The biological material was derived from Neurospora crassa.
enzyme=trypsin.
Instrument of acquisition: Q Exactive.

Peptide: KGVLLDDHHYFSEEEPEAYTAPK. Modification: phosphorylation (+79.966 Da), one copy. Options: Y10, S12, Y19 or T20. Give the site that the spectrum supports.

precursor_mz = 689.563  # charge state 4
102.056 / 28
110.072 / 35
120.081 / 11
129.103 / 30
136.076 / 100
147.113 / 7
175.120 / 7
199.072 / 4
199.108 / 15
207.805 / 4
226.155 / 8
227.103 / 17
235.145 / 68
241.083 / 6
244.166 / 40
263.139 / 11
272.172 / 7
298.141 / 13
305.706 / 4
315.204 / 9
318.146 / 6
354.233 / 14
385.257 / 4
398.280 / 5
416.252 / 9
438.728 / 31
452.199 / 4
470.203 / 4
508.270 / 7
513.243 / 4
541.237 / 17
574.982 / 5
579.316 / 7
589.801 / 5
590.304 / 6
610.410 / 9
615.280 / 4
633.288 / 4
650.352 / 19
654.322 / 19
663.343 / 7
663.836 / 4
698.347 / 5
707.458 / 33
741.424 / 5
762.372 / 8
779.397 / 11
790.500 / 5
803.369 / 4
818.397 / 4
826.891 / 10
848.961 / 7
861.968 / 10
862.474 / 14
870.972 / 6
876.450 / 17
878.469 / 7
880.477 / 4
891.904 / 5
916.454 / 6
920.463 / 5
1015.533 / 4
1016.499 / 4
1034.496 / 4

With the modification at S12, the peptide reads KGVLLDDHHYFS[Phospho]EEEPEAYTAPK. When tested against b10++ at 589.801 and b11++ at 663.343, the placement at S12 holds and the placement at Y10 does not. S12 accounts for y8++ at 438.728, y6 at 650.352 and y8 at 876.450, which Y19 cannot do. Supporting ion data: y8++ at 438.728, y6 at 650.352 and y8 at 876.450. Fit: S12, not T20.

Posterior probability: 0.99
Ions assigned: 102.056 [E immonium] | 110.072 [H immonium] | 120.081 [F immonium] | 129.103 [y1-H2O] | 136.076 [Y immonium] | 147.113 [y1] | 199.108 [int(EP-CO)] | 226.155 [y2-H2O] | 227.103 [int(EP)] | 244.166 [y2] | 298.141 [int(PEA)] | 315.204 [y3] | 398.280 [b4] | 416.252 [y4] | 438.728 [y8++] | 508.270 [b9++] | 541.237 [b13+++] | 579.316 [y5] | 589.801 [b10++] | 590.304 [b10++ 13C] | 633.288 [int(PEAYTA)] | 650.352 [y6] | 663.343 [b11++] | 741.424 [b7] | 762.372 [y7-NH3] | 779.397 [y7] | 826.891 [b14-H3PO4++] | 876.450 [y8] | 878.469 [b8] | 1015.533 [b9]